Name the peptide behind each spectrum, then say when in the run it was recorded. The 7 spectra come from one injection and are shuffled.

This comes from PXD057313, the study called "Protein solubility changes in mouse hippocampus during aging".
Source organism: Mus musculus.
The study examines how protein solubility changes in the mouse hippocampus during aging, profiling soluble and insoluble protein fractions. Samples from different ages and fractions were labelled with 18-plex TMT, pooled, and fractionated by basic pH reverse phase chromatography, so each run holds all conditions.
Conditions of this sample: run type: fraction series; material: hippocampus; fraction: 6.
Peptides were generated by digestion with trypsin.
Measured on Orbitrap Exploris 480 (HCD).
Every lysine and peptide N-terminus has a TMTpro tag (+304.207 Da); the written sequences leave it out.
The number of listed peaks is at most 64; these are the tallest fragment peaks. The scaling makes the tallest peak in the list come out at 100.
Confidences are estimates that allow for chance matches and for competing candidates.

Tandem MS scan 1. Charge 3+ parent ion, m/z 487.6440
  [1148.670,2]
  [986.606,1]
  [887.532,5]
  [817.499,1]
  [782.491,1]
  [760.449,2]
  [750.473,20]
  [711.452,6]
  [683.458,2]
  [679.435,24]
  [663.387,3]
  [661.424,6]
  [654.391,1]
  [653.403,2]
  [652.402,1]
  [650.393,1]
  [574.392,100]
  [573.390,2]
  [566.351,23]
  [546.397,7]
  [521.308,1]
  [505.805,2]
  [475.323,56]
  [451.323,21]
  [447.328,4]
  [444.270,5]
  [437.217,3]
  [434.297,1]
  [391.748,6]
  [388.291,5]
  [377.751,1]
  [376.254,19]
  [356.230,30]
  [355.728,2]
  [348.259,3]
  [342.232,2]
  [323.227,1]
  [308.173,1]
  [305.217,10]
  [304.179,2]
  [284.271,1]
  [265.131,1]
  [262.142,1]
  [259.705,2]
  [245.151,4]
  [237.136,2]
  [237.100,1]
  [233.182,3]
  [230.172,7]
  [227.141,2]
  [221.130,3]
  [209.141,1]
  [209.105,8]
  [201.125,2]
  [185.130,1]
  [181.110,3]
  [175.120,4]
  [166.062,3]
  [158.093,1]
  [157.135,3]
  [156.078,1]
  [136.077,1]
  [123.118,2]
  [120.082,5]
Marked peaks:
451.323: y1 +K
566.351: y2 +D
679.435: y3 +L
750.473: y4 +A
887.532: y5 +H
444.270: y5(2+)
986.606: y6 +V
376.254: b1 +A
475.323: b2 +V
574.392: b3 +V
711.452: b4 +H
356.230: b4(2+)
782.491: b5 +A
391.748: b5(2+)
505.805: b7(2+) +LD
434.297: y1-17
661.424: y3-18
348.259: a1
447.328: a2
546.397: a3
683.458: a4
157.135: int. AL-28
181.110: int. HA-28
185.130: int. AL
209.105: int. HA
209.141: int. VH-28
237.136: int. VH
308.173: int. VHA
437.217: int. HALD
305.217: tag ion
Putative peptide: AVVHALDK 99%
Eluted at 80.1 min

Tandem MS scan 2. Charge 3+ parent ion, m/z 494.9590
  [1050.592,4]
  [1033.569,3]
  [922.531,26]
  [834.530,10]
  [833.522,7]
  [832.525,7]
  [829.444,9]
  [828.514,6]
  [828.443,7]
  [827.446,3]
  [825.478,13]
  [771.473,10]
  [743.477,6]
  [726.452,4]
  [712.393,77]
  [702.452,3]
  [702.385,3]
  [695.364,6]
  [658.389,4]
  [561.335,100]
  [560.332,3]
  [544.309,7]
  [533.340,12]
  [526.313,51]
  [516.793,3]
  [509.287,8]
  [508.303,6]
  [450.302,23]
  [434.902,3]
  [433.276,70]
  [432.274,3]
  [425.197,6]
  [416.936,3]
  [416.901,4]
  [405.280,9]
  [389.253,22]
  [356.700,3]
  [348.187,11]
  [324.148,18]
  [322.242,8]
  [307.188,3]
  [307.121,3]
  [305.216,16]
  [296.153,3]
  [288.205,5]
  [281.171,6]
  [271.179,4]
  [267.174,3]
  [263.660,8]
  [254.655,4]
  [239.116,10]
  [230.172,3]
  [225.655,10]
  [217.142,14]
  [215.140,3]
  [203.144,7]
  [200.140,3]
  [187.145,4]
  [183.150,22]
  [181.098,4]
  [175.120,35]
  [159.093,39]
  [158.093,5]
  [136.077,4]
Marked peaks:
175.120: y1 +R
288.205: y2 +L
389.253: y3 +T
526.313: y4 +H
263.660: y4(2+)
712.393: y5 +W
356.700: y5(2+)
825.478: y6 +I
922.531: y7 +P
1050.592: y8 +Q
433.276: b1 +Q
561.335: b2 +Q
658.389: b3 +P
771.473: b4 +I
158.093: y1-17
271.179: y2-17
508.303: y4-18
509.287: y4-17
254.655: y4-18(2+)
695.364: y5-17
348.187: y5-17(2+)
1033.569: y8-17
516.793: y8-18(2+)
544.309: b2-17
405.280: a1
533.340: a2
743.477: a4
187.145: int. TL-28
215.140: int. TL
239.116: int. HT
296.153: int. WH-28
324.148: int. WH
425.197: int. WHT
159.093: immonium W
305.216: tag ion
Putative peptide: QQPIWHTLR 99%
Eluted at 74.7 min

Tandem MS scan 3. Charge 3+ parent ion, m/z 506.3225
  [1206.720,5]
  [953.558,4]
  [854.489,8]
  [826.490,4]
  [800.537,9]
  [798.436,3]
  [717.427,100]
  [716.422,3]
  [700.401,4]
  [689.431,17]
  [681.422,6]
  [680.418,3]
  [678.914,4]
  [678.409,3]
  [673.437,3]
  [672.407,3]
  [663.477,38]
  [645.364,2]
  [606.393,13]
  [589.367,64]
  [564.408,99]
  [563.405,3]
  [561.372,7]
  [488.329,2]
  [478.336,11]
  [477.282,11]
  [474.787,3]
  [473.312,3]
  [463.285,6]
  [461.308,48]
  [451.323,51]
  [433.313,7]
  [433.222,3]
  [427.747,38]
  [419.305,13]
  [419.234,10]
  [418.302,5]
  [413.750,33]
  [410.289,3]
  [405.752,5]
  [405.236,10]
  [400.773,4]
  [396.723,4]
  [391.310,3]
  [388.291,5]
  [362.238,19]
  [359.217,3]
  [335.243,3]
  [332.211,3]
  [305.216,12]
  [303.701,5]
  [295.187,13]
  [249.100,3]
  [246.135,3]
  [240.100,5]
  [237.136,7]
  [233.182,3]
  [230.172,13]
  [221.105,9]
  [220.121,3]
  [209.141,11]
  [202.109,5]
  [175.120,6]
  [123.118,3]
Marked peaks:
451.323: y1 +K
564.408: y2 +L
663.477: y3 +V
800.537: y4 +H
400.773: y4(2+)
362.238: b1 +G
461.308: b2 +V
589.367: b3 +Q
717.427: b4 +Q
854.489: b5 +H
427.747: b5(2+)
953.558: b6 +V
477.282: b6(2+)
700.401: b4-17
419.234: b5-17(2+)
433.313: a2
561.372: a3
689.431: a4
826.490: a5
209.141: int. HV-28
237.136: int. HV
305.216: tag ion
Putative peptide: GVQQHVLK 99%
Eluted at 52.0 min

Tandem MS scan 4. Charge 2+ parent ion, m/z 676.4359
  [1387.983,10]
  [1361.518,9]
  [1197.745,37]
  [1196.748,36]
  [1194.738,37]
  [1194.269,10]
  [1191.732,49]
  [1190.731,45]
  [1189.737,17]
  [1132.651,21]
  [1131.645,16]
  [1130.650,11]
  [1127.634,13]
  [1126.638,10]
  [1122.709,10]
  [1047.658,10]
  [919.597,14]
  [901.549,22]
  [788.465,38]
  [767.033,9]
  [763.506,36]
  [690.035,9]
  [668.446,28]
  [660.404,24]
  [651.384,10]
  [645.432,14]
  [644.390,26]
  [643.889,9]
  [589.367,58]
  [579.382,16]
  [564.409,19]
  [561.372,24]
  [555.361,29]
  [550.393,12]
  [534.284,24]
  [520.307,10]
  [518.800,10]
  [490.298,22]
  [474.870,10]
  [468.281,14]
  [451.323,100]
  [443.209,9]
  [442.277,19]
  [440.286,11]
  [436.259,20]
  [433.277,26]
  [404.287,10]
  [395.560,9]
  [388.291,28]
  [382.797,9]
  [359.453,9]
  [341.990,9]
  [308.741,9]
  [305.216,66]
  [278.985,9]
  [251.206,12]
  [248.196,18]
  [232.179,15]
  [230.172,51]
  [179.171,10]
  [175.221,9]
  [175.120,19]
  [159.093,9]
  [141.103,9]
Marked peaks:
451.323: y1 +K
564.409: y2 +L
763.506: y4 +AQ
919.597: y6 +GV
433.277: b1 +Q
490.298: b2 +G
589.367: b3 +V
660.404: b4 +A
788.465: b5 +Q
901.549: b6 +L
561.372: a3
305.216: tag ion
Putative peptide: QGVAQLK 98%
Eluted at 73.6 min

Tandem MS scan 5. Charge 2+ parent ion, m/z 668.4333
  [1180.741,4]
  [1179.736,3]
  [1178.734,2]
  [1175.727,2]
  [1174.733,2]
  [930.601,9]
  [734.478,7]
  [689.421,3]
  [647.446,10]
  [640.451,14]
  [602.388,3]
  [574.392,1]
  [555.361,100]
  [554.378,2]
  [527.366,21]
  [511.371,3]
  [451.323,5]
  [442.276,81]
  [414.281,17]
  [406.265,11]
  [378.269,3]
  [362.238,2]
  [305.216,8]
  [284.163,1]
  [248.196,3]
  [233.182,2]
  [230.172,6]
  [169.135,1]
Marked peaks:
451.323: y1 +K
647.446: y3 +PV
734.478: y4 +S
930.601: y6 +PV
406.265: b1 +T
602.388: b3 +PV
689.421: b4 +S
378.269: a1
574.392: a3
305.216: tag ion
Putative peptide: TPVSPVK 95%
Eluted at 74.1 min

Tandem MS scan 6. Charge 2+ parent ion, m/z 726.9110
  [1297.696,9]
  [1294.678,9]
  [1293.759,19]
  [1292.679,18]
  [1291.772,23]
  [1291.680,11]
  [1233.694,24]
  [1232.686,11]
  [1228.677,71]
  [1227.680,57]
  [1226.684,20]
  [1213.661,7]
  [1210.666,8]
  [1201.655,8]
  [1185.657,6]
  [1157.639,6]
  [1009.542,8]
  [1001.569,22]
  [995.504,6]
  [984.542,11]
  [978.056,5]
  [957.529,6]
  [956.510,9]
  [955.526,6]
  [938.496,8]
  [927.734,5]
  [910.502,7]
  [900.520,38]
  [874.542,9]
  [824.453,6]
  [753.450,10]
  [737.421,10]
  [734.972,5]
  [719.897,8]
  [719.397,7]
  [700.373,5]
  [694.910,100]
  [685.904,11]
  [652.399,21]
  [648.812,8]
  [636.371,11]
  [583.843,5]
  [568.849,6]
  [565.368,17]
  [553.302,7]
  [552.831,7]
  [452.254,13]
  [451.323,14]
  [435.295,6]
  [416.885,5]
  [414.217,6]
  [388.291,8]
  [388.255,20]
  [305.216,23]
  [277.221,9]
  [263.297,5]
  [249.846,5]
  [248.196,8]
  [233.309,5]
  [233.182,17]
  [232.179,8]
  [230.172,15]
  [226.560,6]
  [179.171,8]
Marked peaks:
451.323: y1 +K
565.368: y2 +N
652.399: y3 +S
753.450: y4 +T
900.520: y5 +F
1001.569: y6 +T
452.254: b1 +M[Oxidation]
553.302: b2 +T
700.373: b3 +F
984.542: y6-17
636.371: b3-64
737.421: b4-64
824.453: b5-64
938.496: b6-64
694.910: precursor-64(2+)
305.216: tag ion
Putative peptide: M[Oxidation]TFTSNK 99%
Eluted at 56.3 min

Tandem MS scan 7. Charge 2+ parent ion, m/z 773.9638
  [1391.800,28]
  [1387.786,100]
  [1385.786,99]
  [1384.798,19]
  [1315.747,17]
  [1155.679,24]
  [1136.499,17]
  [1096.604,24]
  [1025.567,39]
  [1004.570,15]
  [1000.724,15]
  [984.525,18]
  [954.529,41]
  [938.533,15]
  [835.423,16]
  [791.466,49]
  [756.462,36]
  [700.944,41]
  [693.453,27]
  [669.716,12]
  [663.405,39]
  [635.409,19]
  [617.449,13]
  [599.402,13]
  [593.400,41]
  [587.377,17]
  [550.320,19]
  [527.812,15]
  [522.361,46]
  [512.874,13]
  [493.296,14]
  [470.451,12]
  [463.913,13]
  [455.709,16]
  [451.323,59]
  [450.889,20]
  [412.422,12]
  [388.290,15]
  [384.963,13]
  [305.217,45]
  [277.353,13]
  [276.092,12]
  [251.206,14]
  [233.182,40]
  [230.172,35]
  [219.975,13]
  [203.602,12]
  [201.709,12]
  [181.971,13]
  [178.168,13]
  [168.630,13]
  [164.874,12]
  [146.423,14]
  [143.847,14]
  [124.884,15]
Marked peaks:
451.323: y1 +K
522.361: y2 +A
593.400: y3 +A
756.462: y4 +Y
1155.679: y8
493.296: b2 +ST
550.320: b3 +G
663.405: b4 +L
791.466: b5 +Q
954.529: b6 +Y
1025.567: b7 +A
1096.604: b8 +A
635.409: a4
305.217: tag ion
Putative peptide: STGLQYAAK 99%
Eluted at 82.2 min